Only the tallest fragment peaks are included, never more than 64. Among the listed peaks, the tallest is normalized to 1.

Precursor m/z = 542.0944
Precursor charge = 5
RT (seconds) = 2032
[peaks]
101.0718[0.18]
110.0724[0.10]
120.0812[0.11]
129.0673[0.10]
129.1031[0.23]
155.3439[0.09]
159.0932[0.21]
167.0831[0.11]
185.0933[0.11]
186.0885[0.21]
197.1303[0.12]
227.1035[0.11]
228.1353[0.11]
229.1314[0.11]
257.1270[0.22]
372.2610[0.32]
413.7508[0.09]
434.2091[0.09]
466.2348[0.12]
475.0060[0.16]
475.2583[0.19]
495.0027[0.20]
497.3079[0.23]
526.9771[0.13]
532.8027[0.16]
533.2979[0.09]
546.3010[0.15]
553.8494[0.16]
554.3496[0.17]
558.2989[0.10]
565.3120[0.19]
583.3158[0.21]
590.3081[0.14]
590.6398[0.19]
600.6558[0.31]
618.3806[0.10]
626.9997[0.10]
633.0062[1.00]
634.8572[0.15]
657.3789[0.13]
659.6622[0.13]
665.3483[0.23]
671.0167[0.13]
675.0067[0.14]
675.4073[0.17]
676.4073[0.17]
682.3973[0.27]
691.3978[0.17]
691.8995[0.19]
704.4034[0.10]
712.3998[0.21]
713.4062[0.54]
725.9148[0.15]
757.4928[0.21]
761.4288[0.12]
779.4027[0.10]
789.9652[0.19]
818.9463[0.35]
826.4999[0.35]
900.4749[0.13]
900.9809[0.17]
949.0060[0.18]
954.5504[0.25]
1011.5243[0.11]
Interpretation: EGVPSIINPYDAHALEEAIRLRDK, probability 0.90
Modified residues: none | Formula: C119H192N34O38 | Monoisotopic mass: 2705.4137 Da | Precursor mass error: +8.1 ppm | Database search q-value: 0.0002 | Source protein: Electron transfer flavoprotein small subunit (DEACI_2541, A0A8S0WZA0) | Residues: 28-51 | Taxon: Acididesulfobacillus acetoxydans | Observed mass: 2705.436 Da | Order not fixed by the main ion series: E1-I6, A14-L15, E16-K24
Ions assigned:
- imm. H, 110.0724
- y(1)-H2O, 129.1031
- y(14) 3+, 546.3010
- y(9) 2+, 565.3120
- b(6), 583.3158
- y(15) 3+, 600.6558
- y(16) 3+, 633.0062
- y(11) 2+, 657.3789
- y(17) 3+, 671.0167
- y(12) 2+, 725.9148
- y(13) 2+, 761.4288
- y(14) 2+, 818.9463
- y(15) 2+, 900.4749
- y(15) 2+ iso1, 900.9809
- y(16) 2+, 949.0060

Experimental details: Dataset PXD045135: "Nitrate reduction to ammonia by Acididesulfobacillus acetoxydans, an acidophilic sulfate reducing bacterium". Species sampled: Acididesulfobacillus acetoxydans. Recorded for this sample: strain: DSM 29876; material: cells; medium: anoxic basal medium with glycerol and yeast extract; time: mid-exponential phase; treatment: nitrate as electron acceptor (20 mM nitrate). The digestion used trypsin. Peptides were fragmented with HCD and the spectra were recorded on Orbitrap Exploris 480.